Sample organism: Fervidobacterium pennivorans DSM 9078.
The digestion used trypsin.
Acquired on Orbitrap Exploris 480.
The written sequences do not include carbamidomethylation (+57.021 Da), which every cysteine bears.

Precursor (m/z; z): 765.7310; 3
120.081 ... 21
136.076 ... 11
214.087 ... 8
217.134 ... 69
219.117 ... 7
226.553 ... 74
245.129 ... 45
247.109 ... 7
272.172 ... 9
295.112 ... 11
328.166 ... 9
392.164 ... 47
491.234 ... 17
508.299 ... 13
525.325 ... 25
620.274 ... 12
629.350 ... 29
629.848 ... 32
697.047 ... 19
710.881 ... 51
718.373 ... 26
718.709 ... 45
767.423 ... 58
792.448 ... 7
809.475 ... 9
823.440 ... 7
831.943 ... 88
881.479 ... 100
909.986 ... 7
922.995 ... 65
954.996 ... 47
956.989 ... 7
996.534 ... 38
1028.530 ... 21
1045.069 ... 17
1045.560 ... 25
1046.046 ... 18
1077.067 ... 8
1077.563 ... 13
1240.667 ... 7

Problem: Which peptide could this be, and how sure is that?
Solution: AAPFM[Oxidation]VELYGMFINAVPRPR
ID confidence: high, 99%

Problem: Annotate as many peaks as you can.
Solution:
ion	m/z
F immonium	120.081
Y immonium	136.076
PF-28 internal	217.134
M[Oxidation]V-28 internal	219.117
PF internal	245.129
M[Oxidation]V internal	247.109
y2	272.172
FM[Oxidation] internal	295.112
PFM[Oxidation] internal	392.164
PFM[Oxidation]V internal	491.234
y4-17	508.299
y4	525.325
PFM[Oxidation]VE internal	620.274
y11^2	629.350
y11^2 M+1	629.848
y12^2	710.881
y18^3	718.373
y18^3 M+1	718.709
y13^2	767.423
y7-17	792.448
y7	809.475
y14^2	831.943
y15^2	881.479
y16-64^2	922.995
y16^2	954.996
y17-64^2	996.534
y17^2	1028.530
y11-17	1240.667